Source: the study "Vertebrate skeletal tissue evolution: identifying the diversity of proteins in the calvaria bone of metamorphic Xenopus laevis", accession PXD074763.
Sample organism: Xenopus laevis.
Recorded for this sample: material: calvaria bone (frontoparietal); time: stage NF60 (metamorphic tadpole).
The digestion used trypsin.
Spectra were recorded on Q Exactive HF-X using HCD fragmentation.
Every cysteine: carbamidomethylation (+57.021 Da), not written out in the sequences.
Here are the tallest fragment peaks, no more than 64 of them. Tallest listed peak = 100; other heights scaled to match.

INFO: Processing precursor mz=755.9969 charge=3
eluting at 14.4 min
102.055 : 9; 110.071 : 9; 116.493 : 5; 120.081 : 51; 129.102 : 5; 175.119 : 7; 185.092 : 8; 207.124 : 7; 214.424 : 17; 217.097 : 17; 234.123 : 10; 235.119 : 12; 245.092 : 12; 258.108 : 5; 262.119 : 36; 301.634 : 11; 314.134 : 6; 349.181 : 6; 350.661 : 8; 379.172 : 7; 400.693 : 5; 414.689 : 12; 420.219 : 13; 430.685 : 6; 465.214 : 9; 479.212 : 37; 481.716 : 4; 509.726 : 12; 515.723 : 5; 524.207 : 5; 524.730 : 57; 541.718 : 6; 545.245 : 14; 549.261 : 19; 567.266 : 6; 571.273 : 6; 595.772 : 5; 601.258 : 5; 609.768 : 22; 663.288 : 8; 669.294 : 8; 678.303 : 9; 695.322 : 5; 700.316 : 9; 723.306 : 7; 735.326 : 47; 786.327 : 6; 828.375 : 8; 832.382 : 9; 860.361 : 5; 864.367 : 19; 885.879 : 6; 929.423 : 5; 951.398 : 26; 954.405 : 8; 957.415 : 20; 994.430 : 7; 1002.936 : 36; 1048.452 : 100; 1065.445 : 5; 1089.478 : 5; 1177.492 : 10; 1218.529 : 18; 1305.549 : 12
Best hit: FNPHAQHEGAEPSEGEEASSR, 0.99
Mods: none | Molecular formula: C93H136N30O37 | Calculated monoisotopic mass: 2264.9683 Da | Precursor error: +0.3 ppm | Share of listed intensity explained: 70% | Bond coverage: 18 of 20 | Source protein: Carboxypeptidase Z (cpz.S, A0A1L8HKR1)
Annotated peaks: 175.119 y1; 349.181 y3; 420.219 y4; 549.261 y5; 678.303 y6; 735.326 y7; 864.367 y8; 951.398 y9; 1048.452 y10; 524.730 y10(2+); 1177.492 y11; 1305.549 y13; 786.327 y15(2+); 885.879 y17(2+); 954.405 y18(2+); 262.119 b2; 567.266 b5; 695.322 b6; 832.382 b7; 509.726 b9(2+); 1089.478 b10; 545.245 b10(2+); 1218.529 b11; 609.768 b11(2+); 515.723 y10-18(2+); 245.092 b2-17; 601.258 b11-17(2+); 234.123 a2; 185.092 int. PS; 207.124 int. PH-28; 235.119 int. PH; 258.108 int. EGA; 314.134 int. EPS; 571.273 int. PHAQH; 700.316 int. PHAQHE; 102.055 imm. E; 110.071 imm. H; 120.081 imm. F